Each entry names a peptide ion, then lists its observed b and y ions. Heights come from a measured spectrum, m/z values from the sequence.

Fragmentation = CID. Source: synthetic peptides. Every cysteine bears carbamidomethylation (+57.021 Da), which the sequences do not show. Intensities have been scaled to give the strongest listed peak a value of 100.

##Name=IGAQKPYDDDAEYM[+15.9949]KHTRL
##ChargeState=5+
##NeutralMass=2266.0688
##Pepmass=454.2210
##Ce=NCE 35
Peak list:
> 132.102;1 y1+
> 171.113;11 b2+
> 195.129;1 y3++
> 218.806;1 y5+++
> 242.150;4 b3+
> 249.655;2 b5++
> 263.658;4 y4++
> 267.818;1 y6+++
> 288.203;1 y2+
> 298.182;1 b6++
> 322.173;19 y7+++
> 327.706;3 y5++
> 365.187;9 y8+++
> 370.208;6 b4+
> 379.713;2 b7++
> 388.866;100 y9+++
> 389.251;100 y3+
> 401.224;6 y6++
> 427.208;15 y10+++
> 437.227;6 b8++
> 465.550;14 y11+++
> 482.755;56 y7++
> 494.740;14 b9++
> 498.303;13 b5+
> 503.893;22 y12+++
> 526.310;19 y4+
> 547.277;84 y8++
> 552.254;65 b10++
> 558.247;4 y13+++
> 581.263;3 b15+++
> 582.795;36 y9++
> 587.772;13 b11++
> 590.598;36 y14+++
> 595.356;2 b6+
> 626.949;1 b16+++
> 633.297;60 y15+++
> 640.309;23 y10++
> 652.294;5 b12++
> 654.405;6 y5+
> 697.822;21 y11++
> 699.662;1 y17+++
> 718.669;1 y18+++
> 733.825;6 b13++
> 755.336;6 y12++
> 758.420;2 b7+
> 801.440;1 y6+
> 807.343;1 b14++
> 836.867;1 y13++
> 871.391;1 b15++
> 873.446;1 b8+
> 885.394;9 y14++
> 964.503;1 y7+
> 988.473;1 b9+
> 990.444;6 b17++
> 1103.500;1 b10+
> 1164.583;1 y9+
> 1174.537;1 b11+
> 1303.580;1 b12+

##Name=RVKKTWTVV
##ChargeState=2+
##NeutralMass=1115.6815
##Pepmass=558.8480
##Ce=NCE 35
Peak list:
> 217.155;2 y2+
> 256.177;1 b2+
> 307.211;1 b5++
> 318.202;1 y3+
> 367.216;1 y6++
> 384.272;4 b3+
> 400.250;7 b6++
> 431.263;2 y7++
> 450.774;22 b7++
> 480.797;2 y8++
> 500.309;100 b8++
> 504.282;3 y4+
> 512.367;9 b4+
> 605.329;1 y5+
> 613.414;5 b5+
> 733.424;1 y6+
> 799.494;7 b6+
> 861.519;1 y7+
> 900.541;2 b7+
> 960.588;1 y8+

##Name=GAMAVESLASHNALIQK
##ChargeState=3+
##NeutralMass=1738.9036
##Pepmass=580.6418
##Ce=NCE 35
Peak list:
> 260.106;9 b3+
> 275.171;1 y2+
> 286.692;1 y5++
> 331.143;17 b4+
> 388.255;4 y3+
> 412.243;6 y7++
> 430.212;18 b5+
> 455.759;6 y8++
> 491.277;21 y9++
> 501.340;8 y4+
> 527.753;2 b11++
> 547.819;9 y10++
> 559.254;8 b6+
> 572.377;3 y5+
> 584.774;1 b12++
> 591.336;16 y11++
> 620.293;12 b13++
> 646.286;6 b7+
> 655.857;75 y12++
> 676.835;3 b14++
> 686.420;3 y6+
> 705.391;100 y13++
> 733.377;5 b15++
> 740.910;97 y14++
> 759.371;5 b8+
> 797.406;7 b16++
> 806.430;59 y15++
> 823.478;1 y7+
> 830.408;3 b9+
> 910.510;1 y8+
> 917.440;5 b10+
> 981.548;1 y9+
> 1239.579;1 b13+
> 1352.663;1 b14+
> 1465.747;1 b15+

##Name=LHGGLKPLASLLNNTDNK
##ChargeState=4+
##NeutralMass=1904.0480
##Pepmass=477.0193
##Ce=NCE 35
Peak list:
> 147.113;1 y1+
> 154.589;1 b3++
> 183.100;1 b4++
> 202.796;1 b6+++
> 235.147;1 b7+++
> 239.119;1 y4++
> 239.642;1 b5++
> 251.150;4 b2+
> 261.156;12 y2+
> 296.140;3 y5++
> 296.520;3 b9+++
> 303.690;1 b6++
> 308.172;1 b3+
> 325.531;1 b10+++
> 353.162;17 y6++
> 363.226;2 b11+++
> 365.193;1 b4+
> 376.183;14 y3+
> 400.920;38 b12+++
> 408.758;1 b8++
> 409.704;5 y7++
> 438.935;16 b13+++
> 444.277;16 b9++
> 476.600;1 y13+++
> 476.949;1 b14+++
> 477.230;1 y4+
> 478.277;1 b5+
> 487.793;9 b10++
> 509.762;1 y9++
> 510.631;35 b15+++
> 514.295;1 y14+++
> 533.302;1 y15+++
> 544.335;100 b11++
> 545.280;13 y10++
> 548.974;1 b16+++
> 552.309;1 y16+++
> 586.988;5 b17+++
> 591.273;12 y5+
> 600.877;55 b12++
> 601.822;11 y11++
> 606.372;2 b6+
> 650.349;1 y12++
> 657.898;24 b13++
> 703.425;1 b7+
> 705.316;15 y6+
> 714.920;7 b14++
> 765.444;1 b15++
> 799.449;1 y15++
> 816.509;1 b8+
> 818.400;1 y7+
> 822.957;1 b16++
> 887.546;1 b9+
> 896.489;1 y17++
> 931.484;1 y8+
> 974.578;1 b10+
> 1087.662;1 b11+
> 1089.553;1 y10+

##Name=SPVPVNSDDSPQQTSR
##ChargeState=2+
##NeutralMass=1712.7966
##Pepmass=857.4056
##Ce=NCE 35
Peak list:
> 284.160;3 b3+
> 363.199;5 y3+
> 480.282;5 b5+
> 491.257;1 y4+
> 594.325;5 b6+
> 617.768;3 y11++
> 619.316;2 y5+
> 715.829;100 y13++
> 716.369;100 y6+
> 765.363;19 y14++
> 796.384;6 b8+
> 803.401;28 y7+
> 911.411;10 b9+
> 918.428;7 y8+
> 1033.454;5 y9+
> 1120.487;11 y10+
> 1223.554;1 b12+
> 1234.529;19 y11+
> 1333.598;5 y12+
> 1430.651;40 y13+

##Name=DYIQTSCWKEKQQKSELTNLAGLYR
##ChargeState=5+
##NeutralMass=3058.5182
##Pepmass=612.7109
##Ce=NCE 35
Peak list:
> 175.119;1 y1+
> 226.137;1 y3++
> 254.648;3 y4++
> 279.098;7 b2+
> 338.182;9 y2+
> 346.708;2 y6++
> 392.182;4 b3+
> 403.730;1 y7++
> 451.266;5 y3+
> 454.253;1 y8++
> 455.589;1 y12+++
> 480.559;1 b11+++
> 498.275;1 y13+++
> 508.288;100 y4+
> 520.240;1 b4+
> 540.962;2 y14+++
> 579.325;26 y5+
> 591.766;2 b9++
> 608.630;1 b14+++
> 618.833;1 y11++
> 626.674;1 y16+++
> 656.287;2 b10++
> 680.655;1 b16+++
> 682.880;4 y12++
> 692.409;16 y6+
> 708.320;1 b6+
> 718.349;2 b17+++
> 720.335;4 b11++
> 731.399;1 y18+++
> 752.032;3 b18+++
> 784.364;15 b12++
> 806.452;2 y7+
> 813.753;4 y20+++
> 847.436;1 y21+++
> 848.393;5 b13++
> 868.351;1 b7+
> 890.122;1 y22+++
> 907.500;1 y8+
> 912.441;1 b14++
> 927.817;1 y23+++
> 939.508;1 y16++
> 962.476;1 b24+++
> 1020.478;1 b16++
> 1020.584;1 y9+
> 1054.430;1 b8+
> 1077.020;1 b17++
> 1096.595;1 y18++
> 1149.626;1 y10+
> 1176.610;1 y19++
> 1182.525;1 b9+
> 1184.566;1 b19++
> 1236.658;1 y11+
> 1311.567;1 b10+
> 1361.679;1 b23++
> 1364.753;1 y12+
> 1439.662;1 b11+

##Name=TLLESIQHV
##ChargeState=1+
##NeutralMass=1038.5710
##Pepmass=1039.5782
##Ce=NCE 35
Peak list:
> 328.223;1 b3+
> 383.204;8 y3+
> 457.266;4 b4+
> 496.288;6 y4+
> 544.298;5 b5+
> 583.320;24 y5+
> 657.382;8 b6+
> 712.362;10 y6+
> 785.440;13 b7+
> 825.446;15 y7+
> 922.499;100 b8+
> 938.531;1 y8+

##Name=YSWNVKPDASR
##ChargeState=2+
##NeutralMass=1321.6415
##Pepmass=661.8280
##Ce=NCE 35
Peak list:
> 251.103;1 b2+
> 262.151;1 y2+
> 273.138;1 y5++
> 333.188;32 y3+
> 337.185;1 y6++
> 386.719;1 y7++
> 389.698;1 b6++
> 437.182;2 b3+
> 438.224;1 b7++
> 443.741;9 y8++
> 448.215;4 y4+
> 495.738;1 b8++
> 531.256;1 b9++
> 536.780;46 y9++
> 545.268;100 y5+
> 551.225;12 b4+
> 574.772;1 b10++
> 580.296;23 y10++
> 650.293;23 b5+
> 673.363;82 y6+
> 772.431;30 y7+
> 778.388;2 b6+
> 886.474;22 y8+
> 990.468;28 b8+
> 1061.505;4 b9+
> 1072.553;4 y9+
> 1148.537;3 b10+
> 1159.585;1 y10+

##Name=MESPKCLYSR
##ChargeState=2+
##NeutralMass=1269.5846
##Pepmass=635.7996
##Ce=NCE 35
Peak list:
> 261.090;8 b2+
> 262.151;3 y2+
> 287.139;1 b5++
> 348.122;7 b3+
> 367.154;1 b6++
> 413.716;19 y6++
> 425.214;7 y3+
> 445.175;1 b4+
> 462.242;39 y7++
> 505.228;1 b8++
> 505.758;100 y8++
> 538.298;9 y4+
> 570.279;7 y9++
> 573.270;1 b5+
> 698.329;32 y5+
> 733.301;2 b6+
> 826.424;6 y6+
> 846.385;2 b7+
> 923.477;39 y7+
> 1009.448;2 b8+
> 1010.509;19 y8+
> 1096.480;1 b9+
> 1139.551;3 y9+

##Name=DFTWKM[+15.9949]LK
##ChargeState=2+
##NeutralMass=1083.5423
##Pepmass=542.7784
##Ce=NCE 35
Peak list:
> 260.197;6 y2+
> 263.103;12 b2+
> 268.167;1 y4++
> 361.207;4 y5++
> 364.150;11 b3+
> 407.232;13 y3+
> 411.731;55 y6++
> 413.184;2 b6++
> 469.726;2 b7++
> 485.265;100 y7++
> 535.327;32 y4+
> 550.230;1 b4+
> 678.325;2 b5+
> 721.407;33 y5+
> 822.454;30 y6+
> 825.360;4 b6+
> 938.444;10 b7+

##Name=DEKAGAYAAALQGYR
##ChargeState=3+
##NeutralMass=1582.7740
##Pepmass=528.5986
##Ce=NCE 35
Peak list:
> 175.119;4 y1+
> 187.090;1 b3++
> 245.077;1 b2+
> 262.135;4 y4++
> 286.637;1 b6++
> 318.677;12 y5++
> 338.182;16 y2+
> 354.195;6 y6++
> 368.169;1 b7++
> 373.172;4 b3+
> 389.714;8 y7++
> 395.204;73 y3+
> 403.688;10 b8++
> 425.233;7 y8++
> 439.206;40 b9++
> 444.209;2 b4+
> 474.725;81 b10++
> 501.230;3 b5+
> 523.262;52 y4+
> 572.267;4 b6+
> 595.296;100 b12++
> 606.312;1 y12++
> 623.807;15 b13++
> 636.346;38 y5+
> 705.338;27 b14++
> 707.383;23 y6+
> 735.331;6 b7+
> 778.421;6 y7+
> 806.368;9 b8+
> 849.458;1 y8+
> 877.405;9 b9+
> 948.442;21 b10+
> 1012.521;1 y9+
> 1061.526;3 b11+
> 1083.558;1 y10+
> 1211.617;1 y12+

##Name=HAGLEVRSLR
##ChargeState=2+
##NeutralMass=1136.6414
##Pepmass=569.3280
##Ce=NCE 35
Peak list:
> 175.119;37 y1+
> 209.103;76 b2+
> 266.125;14 b3+
> 288.203;12 y2+
> 304.164;10 b6++
> 315.706;9 y5++
> 375.235;35 y3+
> 379.209;26 b4+
> 380.227;6 y6++
> 382.214;3 b7++
> 425.730;7 b8++
> 436.769;9 y7++
> 465.280;94 y8++
> 482.272;24 b9++
> 500.799;87 y9++
> 508.251;81 b5+
> 531.336;16 y4+
> 607.320;14 b6+
> 630.405;99 y5+
> 759.447;21 y6+
> 763.421;24 b7+
> 850.453;12 b8+
> 872.531;9 y7+
> 929.553;60 y8+
> 963.537;100 b9+
> 1000.590;17 y9+